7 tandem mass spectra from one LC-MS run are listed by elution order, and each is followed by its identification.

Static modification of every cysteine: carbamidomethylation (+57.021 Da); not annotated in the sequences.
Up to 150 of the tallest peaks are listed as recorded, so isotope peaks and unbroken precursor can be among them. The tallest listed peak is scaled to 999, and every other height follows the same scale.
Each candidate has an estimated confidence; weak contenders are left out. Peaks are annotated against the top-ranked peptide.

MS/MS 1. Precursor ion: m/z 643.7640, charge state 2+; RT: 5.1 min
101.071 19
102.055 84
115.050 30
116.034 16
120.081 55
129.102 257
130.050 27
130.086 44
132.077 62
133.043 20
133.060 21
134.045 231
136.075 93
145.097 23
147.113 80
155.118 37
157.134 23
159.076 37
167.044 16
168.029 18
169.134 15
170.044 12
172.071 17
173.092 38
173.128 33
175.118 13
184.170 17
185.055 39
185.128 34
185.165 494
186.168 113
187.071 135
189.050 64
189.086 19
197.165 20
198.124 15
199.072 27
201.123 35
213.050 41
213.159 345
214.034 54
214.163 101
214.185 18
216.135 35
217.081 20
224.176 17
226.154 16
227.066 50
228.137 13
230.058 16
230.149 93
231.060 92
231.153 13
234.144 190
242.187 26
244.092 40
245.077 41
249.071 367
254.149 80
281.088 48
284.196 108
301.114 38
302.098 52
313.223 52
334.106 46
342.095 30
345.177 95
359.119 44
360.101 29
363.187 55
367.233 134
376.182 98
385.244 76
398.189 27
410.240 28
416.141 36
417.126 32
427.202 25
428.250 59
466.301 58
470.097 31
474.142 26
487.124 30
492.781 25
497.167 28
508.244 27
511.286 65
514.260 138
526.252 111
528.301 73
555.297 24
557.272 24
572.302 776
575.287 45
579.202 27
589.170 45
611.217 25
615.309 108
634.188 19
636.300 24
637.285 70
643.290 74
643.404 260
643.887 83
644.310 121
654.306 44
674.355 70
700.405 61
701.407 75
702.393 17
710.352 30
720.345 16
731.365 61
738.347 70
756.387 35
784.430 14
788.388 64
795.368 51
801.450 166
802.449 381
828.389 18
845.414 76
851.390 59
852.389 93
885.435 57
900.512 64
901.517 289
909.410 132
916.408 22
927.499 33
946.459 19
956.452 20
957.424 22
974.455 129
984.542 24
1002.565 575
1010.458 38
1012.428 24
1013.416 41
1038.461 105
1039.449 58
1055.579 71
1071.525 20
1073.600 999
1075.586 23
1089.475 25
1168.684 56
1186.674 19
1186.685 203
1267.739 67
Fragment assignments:
  134.045 y1 +D
  249.071 y2 +D
  242.187 b2 +KL
  313.223 b3 +A
  428.250 b4 +D
  575.287 b5 +M(+15.99)
  738.347 b6 +Y
  795.368 b7 +G
  398.189 b7(2+)
  852.389 b8 +G
  909.410 b9 +G
  1038.461 b10 +E
  116.034 y1-18
  231.060 y2-18
  360.101 y3-18
  417.126 y4-18
  474.142 y5-18
  224.176 b2-18
  410.240 b4-18
  511.286 b5-64
  557.272 b5-18
  720.345 b6-18
  788.388 b8-64
  845.414 b9-64
  974.455 b10-64
  710.352 a6
  1010.458 a10
  102.055 imm. E
  136.075 imm. Y
Peptide matches:
  KLADM(+15.99)YGGGEDD, 99%
Elemental formula: C52H79N13O23S
Share of listed intensity explained: 18%
Cleavages seen: 10 of 11
Observed mass: 1285.513 Da

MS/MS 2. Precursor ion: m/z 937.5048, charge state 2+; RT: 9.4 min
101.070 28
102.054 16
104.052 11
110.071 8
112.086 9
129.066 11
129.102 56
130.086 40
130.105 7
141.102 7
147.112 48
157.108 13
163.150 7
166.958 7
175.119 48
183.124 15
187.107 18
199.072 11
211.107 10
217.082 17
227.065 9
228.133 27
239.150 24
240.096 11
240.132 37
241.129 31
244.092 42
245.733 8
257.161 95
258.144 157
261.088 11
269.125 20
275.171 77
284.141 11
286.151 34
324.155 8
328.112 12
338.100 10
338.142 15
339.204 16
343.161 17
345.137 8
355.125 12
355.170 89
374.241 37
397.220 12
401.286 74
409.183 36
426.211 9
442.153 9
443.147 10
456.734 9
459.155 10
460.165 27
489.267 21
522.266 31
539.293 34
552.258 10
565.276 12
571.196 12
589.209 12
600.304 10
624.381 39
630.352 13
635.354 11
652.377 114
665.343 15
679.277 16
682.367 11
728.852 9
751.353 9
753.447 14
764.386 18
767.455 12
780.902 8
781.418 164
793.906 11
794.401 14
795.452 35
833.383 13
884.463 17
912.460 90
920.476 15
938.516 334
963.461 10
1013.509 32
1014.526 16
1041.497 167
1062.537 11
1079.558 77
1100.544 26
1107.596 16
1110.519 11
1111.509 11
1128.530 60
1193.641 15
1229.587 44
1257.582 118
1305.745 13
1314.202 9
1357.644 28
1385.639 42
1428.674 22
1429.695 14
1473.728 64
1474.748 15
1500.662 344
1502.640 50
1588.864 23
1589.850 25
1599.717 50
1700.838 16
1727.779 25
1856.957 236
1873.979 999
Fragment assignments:
  175.119 y1 +R
  401.286 y3 +II
  630.352 y5 +ND
  1079.558 y9
  1588.864 y13
  286.151 b2 +RE
  682.367 b5 +PWL
  795.452 b6 +L
  1107.596 b9 +PSQ
  1473.728 b12 +HND
  793.906 b13(2+) +I
  157.108 y1-18
  1062.537 y9-17
  269.125 b2-17
  552.258 b4-17
  665.343 b5-17
  728.852 b12-17(2+)
  767.455 a6
  101.070 imm. Q
  102.054 imm. E
  110.071 imm. H
  112.086 imm. R-17
  794.401 b13(2+) 13C
Peptide matches:
  REPWLLPSQHNDIIR, 90%
Elemental formula: C84H132N26O23
Share of listed intensity explained: 11%
Cleavages seen: 8 of 14
Observed mass: 1872.995 Da

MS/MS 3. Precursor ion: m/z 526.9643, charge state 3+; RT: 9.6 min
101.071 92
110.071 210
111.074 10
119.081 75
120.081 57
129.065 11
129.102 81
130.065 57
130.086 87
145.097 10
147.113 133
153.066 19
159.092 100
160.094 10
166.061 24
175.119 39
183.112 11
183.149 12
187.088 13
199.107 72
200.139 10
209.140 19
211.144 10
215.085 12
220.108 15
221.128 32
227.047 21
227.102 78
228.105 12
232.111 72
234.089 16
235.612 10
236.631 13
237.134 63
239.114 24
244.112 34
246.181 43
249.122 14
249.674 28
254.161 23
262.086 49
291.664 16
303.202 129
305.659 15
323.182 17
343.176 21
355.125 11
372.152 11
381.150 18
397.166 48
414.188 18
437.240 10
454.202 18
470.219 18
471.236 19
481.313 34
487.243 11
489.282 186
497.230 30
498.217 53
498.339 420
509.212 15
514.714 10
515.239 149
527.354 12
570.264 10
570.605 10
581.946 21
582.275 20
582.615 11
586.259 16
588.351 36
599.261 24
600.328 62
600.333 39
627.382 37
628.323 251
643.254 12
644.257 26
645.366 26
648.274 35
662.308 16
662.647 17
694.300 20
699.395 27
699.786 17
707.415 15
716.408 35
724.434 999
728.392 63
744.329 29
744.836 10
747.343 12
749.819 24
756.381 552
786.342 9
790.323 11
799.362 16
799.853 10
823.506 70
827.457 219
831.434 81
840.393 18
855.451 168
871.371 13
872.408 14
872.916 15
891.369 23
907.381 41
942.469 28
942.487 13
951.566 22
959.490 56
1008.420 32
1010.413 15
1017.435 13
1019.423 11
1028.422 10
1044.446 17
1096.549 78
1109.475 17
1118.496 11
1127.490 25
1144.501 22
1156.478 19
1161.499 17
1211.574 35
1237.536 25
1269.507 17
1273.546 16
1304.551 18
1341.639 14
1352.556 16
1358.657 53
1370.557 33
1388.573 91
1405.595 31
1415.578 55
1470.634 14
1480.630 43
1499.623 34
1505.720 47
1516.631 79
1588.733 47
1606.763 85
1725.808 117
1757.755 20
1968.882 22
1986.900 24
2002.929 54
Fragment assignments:
  175.119 y1 +R
  498.339 y4 +PIL
  249.674 y4(2+)
  627.382 y5 +E
  724.434 y6 +P
  823.506 y7 +V
  951.566 y8 +Q
  254.161 b2 +RP
  414.188 b3 +C
  515.239 b4 +T
  628.323 b5 +I
  756.381 b6 +Q
  855.451 b7 +V
  481.313 y4-17
  237.134 b2-17
  397.166 b3-17
  497.230 b4-18
  498.217 b4-17
  305.659 b5-18(2+)
  487.243 a4
  600.328 a5
  827.457 a7
  183.149 internal PI-28
  199.107 internal PE-28
  211.144 internal PI
  227.102 internal PE
  234.089 internal CT-28
  262.086 internal CT
  437.240 internal PEPI
  101.071 imm. Q
  228.105 internal PE 13C
Peptide matches:
  RPCTIQVPEPILR, 99%
Elemental formula: C69H119N21O19S
Share of listed intensity explained: 48%
Cleavages seen: 9 of 12
Observed mass: 1577.871 Da

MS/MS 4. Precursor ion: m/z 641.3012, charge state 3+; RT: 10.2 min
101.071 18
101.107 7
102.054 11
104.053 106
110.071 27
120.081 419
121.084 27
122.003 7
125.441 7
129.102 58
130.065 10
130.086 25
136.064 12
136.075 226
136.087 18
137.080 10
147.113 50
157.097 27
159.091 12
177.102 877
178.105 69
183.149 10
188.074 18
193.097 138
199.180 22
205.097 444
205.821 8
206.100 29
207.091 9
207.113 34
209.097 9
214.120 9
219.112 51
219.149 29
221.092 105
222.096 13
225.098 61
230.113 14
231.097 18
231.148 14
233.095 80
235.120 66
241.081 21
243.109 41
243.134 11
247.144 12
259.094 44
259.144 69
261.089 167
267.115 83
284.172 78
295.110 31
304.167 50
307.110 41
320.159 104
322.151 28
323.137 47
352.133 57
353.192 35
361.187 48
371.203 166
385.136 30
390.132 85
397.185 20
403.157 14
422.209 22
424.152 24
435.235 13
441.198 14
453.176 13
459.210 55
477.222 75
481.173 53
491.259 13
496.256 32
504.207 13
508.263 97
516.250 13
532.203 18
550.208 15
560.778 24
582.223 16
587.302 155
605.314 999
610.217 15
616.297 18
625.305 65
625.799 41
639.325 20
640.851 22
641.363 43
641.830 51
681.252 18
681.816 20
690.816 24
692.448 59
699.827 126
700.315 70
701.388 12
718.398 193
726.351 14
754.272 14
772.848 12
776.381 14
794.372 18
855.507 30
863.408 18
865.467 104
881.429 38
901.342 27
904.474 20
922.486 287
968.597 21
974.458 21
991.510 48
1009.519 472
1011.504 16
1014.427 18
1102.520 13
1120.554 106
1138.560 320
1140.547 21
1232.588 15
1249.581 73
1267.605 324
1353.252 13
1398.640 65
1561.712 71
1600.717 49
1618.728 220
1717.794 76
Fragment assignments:
  147.113 y1 +K
  284.172 y2 +H
  371.203 y3 +S
  508.263 y4 +H
  605.314 y5 +P
  718.398 y6 +L
  865.467 y7 +F
  922.486 y8 +G
  1009.519 y9 +S
  1138.560 y10 +E
  1267.605 y11 +E
  1398.640 y12 +M
  699.827 y12(2+)
  1561.712 y13 +Y
  1618.728 y14 +G
  1717.794 y15 +V
  205.097 b2 +GF
  304.167 b3 +V
  361.187 b4 +G
  129.102 y1-18
  130.086 y1-17
  353.192 y3-18
  587.302 y5-18
  904.474 y8-18
  991.510 y9-18
  496.256 y9-18(2+)
  1120.554 y10-18
  560.778 y10-18(2+)
  625.305 y11-18(2+)
  690.816 y12-18(2+)
  772.848 y13-17(2+)
  1600.717 y14-18
  177.102 a2
  157.097 internal VG
  193.097 internal GY-28
  219.149 internal FV-28
  221.092 internal GY
  225.098 internal HS
  231.097 internal EE-28
  233.095 internal ME-28
  235.120 internal PH
  241.081 internal EE-18
  247.144 internal FV
  259.094 internal EE
  261.089 internal ME
  267.115 internal YM-28
  295.110 internal YM
  320.159 internal VGY
  322.151 internal PHS
  352.133 internal GYM
  390.132 internal MEE
  424.152 internal YME
  435.235 internal LPHS
  459.210 internal PHSH
  481.173 internal GYME
  101.107 imm. K
  102.054 imm. E
  104.053 imm. M
  110.071 imm. H
  120.081 imm. F
  136.075 imm. Y
  121.084 imm. F 13C
  137.080 imm. Y 13C
  178.105 a2 13C
  206.100 b2 13C
  222.096 internal GY 13C
Peptide matches:
  GFVGYMEESGFLPHSHK, 99%
Elemental formula: C88H124N22O25S
Share of listed intensity explained: 84%
Cleavages seen: 15 of 16
Observed mass: 1920.882 Da

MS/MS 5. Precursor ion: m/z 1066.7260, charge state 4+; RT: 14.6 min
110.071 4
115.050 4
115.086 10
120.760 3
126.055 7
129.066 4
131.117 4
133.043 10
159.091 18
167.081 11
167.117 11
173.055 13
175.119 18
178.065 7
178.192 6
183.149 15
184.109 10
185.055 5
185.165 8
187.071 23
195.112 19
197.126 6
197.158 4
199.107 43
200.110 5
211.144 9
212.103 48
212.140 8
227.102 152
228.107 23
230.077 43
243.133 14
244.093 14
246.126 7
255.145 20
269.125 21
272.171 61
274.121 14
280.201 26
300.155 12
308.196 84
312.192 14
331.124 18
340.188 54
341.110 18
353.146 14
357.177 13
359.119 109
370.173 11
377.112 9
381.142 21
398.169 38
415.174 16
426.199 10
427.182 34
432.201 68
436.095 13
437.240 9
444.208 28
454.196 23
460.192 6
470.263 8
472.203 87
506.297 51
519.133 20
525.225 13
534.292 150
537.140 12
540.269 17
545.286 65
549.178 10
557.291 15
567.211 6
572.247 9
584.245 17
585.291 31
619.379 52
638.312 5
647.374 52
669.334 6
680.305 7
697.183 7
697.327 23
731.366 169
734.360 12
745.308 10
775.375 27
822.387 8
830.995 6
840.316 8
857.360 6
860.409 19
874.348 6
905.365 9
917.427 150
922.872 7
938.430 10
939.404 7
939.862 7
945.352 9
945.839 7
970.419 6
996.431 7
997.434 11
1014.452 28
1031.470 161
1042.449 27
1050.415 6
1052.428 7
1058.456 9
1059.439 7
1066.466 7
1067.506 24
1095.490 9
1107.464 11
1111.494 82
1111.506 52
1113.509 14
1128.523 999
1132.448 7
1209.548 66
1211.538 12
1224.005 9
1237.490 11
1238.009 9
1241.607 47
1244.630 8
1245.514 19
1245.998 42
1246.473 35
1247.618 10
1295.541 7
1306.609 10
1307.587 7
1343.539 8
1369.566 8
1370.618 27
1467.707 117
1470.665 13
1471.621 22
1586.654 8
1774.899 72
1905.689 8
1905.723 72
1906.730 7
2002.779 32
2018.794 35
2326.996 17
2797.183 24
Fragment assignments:
  175.119 y1 +R
  272.171 y2 +P
  432.201 y3 +C
  545.286 y4 +L
  731.366 y5 +W
  860.409 y6 +E
  917.427 y7 +G
  1031.470 y8 +N
  1128.523 y9 +P
  1241.607 y10 +I
  1467.707 y12 +PE
  734.360 y12(2+)
  1774.899 y15 +PPL
  173.055 b2 +DG
  230.077 b3 +G
  359.119 b4 +E
  472.203 b5 +L
  585.291 b6 +L
  2797.183 b24
  255.145 y2-17
  415.174 y3-17
  1014.452 y8-17
  1111.494 y9-17
  341.110 b4-18
  454.196 b5-18
  331.124 a4
  444.208 a5
  557.291 a6
  115.050 internal GG
  167.117 internal PP-28
  183.149 internal PL-28
  184.109 internal NP-28
  187.071 internal GE
  195.112 internal PP
  199.107 internal PE-28
  211.144 internal PL
  212.103 internal NP
  227.102 internal PE
  243.133 internal EL
  244.093 internal GGE
  246.126 internal LC-28
  269.125 internal PNG
  274.121 internal LC
  300.155 internal GEL
  308.196 internal PPL
  340.188 internal LPE
  357.177 internal GGEL
  377.112 internal CDT
  398.169 internal PNGE
  436.095 internal CCD
  437.240 internal PLPE
  525.225 internal HCLN
  534.292 internal PPLPE
  537.140 internal CCDT
  549.178 internal LCCD
  572.247 internal PSSYH
  584.245 internal PNGEW
  647.374 internal PPLPEI
  697.327 internal PNGEWL
  110.071 imm. H
  133.043 imm. C(cam)
  159.091 imm. W
  200.110 internal PE-28 13C
  228.107 internal PE 13C
Peptide matches:
  DGGELLCCDTCPSSYHIHCLNPPLPEIPNGEWLCPR, 90%
Elemental formula: C182H275N51O58S5
Share of listed intensity explained: 74%
Cleavages seen: 17 of 35
Observed mass: 4262.875 Da

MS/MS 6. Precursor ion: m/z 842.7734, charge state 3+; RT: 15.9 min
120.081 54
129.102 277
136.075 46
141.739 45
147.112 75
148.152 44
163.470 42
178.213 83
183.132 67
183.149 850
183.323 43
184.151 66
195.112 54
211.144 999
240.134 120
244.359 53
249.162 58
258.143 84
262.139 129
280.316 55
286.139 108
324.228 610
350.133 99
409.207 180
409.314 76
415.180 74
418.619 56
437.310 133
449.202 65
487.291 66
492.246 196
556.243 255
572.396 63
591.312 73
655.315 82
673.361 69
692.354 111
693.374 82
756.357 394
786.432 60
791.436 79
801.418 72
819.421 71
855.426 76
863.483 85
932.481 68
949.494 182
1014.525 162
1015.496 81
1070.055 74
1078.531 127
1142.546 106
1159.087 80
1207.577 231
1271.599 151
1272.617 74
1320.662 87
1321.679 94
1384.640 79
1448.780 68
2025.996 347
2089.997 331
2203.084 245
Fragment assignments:
  147.112 y1 +K
  262.139 y2 +D
  409.207 y3 +F
  556.243 y4 +M(+15.99)
  655.315 y5 +V
  756.357 y6 +T
  855.426 y7 +V
  1142.546 y10 +ESA
  2089.997 y18
  2203.084 y19 +L
  211.144 b2 +IP
  324.228 b3 +I
  437.310 b4 +L
  786.432 b7 +YGE
  129.102 y1-18
  492.246 y4-64
  591.312 y5-64
  949.494 y9-64
  1207.577 y11-64
  1320.662 y12-64
  2025.996 y18-64
  183.149 a2
  409.314 a4
  240.134 internal EK-18
  258.143 internal EK
  286.139 internal GEV
  350.133 internal YGE
  415.180 internal GEVE
  449.202 internal YGEV
  487.291 internal PILY
  120.081 imm. F
  136.075 imm. Y
  184.151 a2 13C
Peptide matches:
  IPILYGEVEKLEESAVTVM(+15.99)FDK, 99%
Elemental formula: C115H184N24O37S
Share of listed intensity explained: 75%
Cleavages seen: 12 of 21
Observed mass: 2525.298 Da

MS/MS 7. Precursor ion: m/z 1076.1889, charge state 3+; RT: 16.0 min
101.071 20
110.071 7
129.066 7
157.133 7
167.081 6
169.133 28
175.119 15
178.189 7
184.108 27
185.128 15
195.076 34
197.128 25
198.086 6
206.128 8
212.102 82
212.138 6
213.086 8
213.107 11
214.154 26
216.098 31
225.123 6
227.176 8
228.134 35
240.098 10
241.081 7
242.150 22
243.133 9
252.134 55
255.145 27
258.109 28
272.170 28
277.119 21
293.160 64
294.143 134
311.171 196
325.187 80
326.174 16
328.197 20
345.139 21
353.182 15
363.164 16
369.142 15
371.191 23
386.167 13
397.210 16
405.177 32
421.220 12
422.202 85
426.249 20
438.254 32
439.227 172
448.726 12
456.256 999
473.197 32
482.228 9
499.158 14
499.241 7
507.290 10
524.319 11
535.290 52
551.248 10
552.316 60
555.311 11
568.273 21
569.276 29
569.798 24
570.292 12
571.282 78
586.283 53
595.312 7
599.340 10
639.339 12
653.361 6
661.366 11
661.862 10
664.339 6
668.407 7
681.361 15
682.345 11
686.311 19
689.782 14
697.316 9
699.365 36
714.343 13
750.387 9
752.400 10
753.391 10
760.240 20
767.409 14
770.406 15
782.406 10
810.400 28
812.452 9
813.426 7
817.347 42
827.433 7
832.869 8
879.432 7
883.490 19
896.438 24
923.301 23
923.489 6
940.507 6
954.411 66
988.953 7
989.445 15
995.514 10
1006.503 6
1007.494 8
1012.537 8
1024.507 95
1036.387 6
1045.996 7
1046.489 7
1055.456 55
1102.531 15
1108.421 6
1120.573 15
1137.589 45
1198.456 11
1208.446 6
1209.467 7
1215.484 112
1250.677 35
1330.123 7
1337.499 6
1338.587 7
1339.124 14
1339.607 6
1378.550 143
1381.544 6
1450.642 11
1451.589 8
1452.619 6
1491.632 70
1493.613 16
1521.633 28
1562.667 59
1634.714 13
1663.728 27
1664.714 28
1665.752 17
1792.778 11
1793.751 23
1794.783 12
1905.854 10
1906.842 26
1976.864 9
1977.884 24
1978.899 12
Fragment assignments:
  175.119 y1 +R
  272.170 y2 +P
  456.256 y4 +PS
  571.282 y5 +D
  686.311 y6 +D
  817.347 y7 +M
  954.411 y8 +H
  1055.456 y9 +T
  1215.484 y10 +C
  1378.550 y11 +Y
  689.782 y11(2+)
  1491.632 y12 +L
  1562.667 y13 +A
  1663.728 y14 +T
  1792.778 y15 +E
  1905.854 y16 +L
  1976.864 y17 +A
  988.953 y17(2+)
  212.102 b2 +NP
  311.171 b3 +V
  439.227 b4 +Q
  552.316 b5 +I
  639.339 b6 +S
  767.409 b7 +Q
  896.438 b8 +E
  1024.507 b9 +Q
  1137.589 b10 +L
  1250.677 b11 +L
  255.145 y2-17
  438.254 y4-18
  1198.456 y10-17
  195.076 b2-17
  293.160 b3-18
  294.143 b3-17
  421.220 b4-18
  422.202 b4-17
  535.290 b5-17
  750.387 b7-17
  879.432 b8-17
  1006.503 b9-18
  1007.494 b9-17
  1120.573 b10-17
  184.108 a2
  524.319 a5
  157.133 internal LA-28
  169.133 internal PV-28
  185.128 internal LA
  197.128 internal PV
  198.086 internal SQ-18
  213.086 internal DP
  214.154 internal QI-28
  216.098 internal SQ
  225.123 internal LE-18
  227.176 internal LL
  228.134 internal VQ
  240.098 internal QE-18
  242.150 internal QI
  243.133 internal LE
  258.109 internal QE
  325.187 internal PVQ
  345.139 internal SQE
  353.182 internal EQL-18
  371.191 internal EQL
  386.167 internal QEQ
  473.197 internal SQEQ
  499.158 internal HMDD
  653.361 internal PVQISQ
  101.071 imm. Q
  110.071 imm. H
  213.107 b2 13C
Peptide matches:
  NPVQISQEQLLALETALYCTHMDDPSPR, 99%
Elemental formula: C138H220N38O47S2
Share of listed intensity explained: 76%
Cleavages seen: 25 of 27
Observed mass: 3225.545 Da

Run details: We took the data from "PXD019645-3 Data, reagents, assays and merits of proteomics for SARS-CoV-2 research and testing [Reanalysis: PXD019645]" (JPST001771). Sample details: material: cells. Digest: trypsin. The instrument in this experiment was Orbitrap Fusion Lumos.